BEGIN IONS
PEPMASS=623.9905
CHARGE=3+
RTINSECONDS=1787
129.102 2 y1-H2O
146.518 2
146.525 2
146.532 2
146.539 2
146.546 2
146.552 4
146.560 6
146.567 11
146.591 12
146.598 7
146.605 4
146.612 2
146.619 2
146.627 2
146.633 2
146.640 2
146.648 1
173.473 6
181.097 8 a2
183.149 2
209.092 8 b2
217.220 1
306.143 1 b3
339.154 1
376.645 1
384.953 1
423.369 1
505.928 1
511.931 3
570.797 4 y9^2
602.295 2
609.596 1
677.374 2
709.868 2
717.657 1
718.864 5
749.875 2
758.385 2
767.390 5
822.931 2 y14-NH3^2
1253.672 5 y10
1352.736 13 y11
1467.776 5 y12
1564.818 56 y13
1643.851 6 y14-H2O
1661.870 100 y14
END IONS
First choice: [Gln->pyro-Glu]-QPPPDVLHAERTQRDK (prob. 0.90)
PTMs: cyclisation to pyroglutamate on the N-terminus
Elemental formula: C80H128N26O26
Monoisotopic mass: 1868.9493 Da
Explained intensity: 68%
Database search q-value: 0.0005
Precursor neutral mass: 1868.950 Da
Order not shown by the fragments: Q1-P2, H8-K16

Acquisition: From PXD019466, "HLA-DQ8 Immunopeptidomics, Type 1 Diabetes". The biological source of the sample is Homo sapiens. Sample conditions: material: B lymphoblastoid cells (EBV-transformed), HLA-DQ8 immunopurified peptides; extract: anti-HLA-DQ immunoaffinity, acid elution. The workflow contained no protease digestion step. Recorded on Orbitrap Fusion.